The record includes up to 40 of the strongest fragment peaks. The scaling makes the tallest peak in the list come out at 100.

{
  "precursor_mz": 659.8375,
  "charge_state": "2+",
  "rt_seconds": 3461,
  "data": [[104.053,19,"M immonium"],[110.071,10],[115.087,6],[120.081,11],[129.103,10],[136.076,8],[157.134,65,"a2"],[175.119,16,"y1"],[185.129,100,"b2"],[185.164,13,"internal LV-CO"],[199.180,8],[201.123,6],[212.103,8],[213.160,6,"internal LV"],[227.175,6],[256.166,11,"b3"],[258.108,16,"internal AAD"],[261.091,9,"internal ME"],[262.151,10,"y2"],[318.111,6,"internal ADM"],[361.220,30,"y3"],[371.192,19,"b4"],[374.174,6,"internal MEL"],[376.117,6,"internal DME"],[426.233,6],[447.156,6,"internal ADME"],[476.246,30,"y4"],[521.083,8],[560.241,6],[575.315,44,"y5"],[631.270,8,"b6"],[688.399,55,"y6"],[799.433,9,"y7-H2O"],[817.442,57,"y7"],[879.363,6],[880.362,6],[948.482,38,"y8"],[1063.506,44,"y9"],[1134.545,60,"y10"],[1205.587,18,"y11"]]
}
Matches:
- LAADMELVDVSR: 99%
Modified residues: none
Calculated mass: 1317.6599 Da
Cleavages seen: 11 of 11

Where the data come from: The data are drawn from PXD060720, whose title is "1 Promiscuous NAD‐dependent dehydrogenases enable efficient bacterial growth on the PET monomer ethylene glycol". The sample was prepared from Paracoccus denitrificans SD1. The sample: material: cells. Cleavage enzyme: trypsin. Tandem mass spectra were obtained on Orbitrap Exploris 480 by means of HCD fragmentation.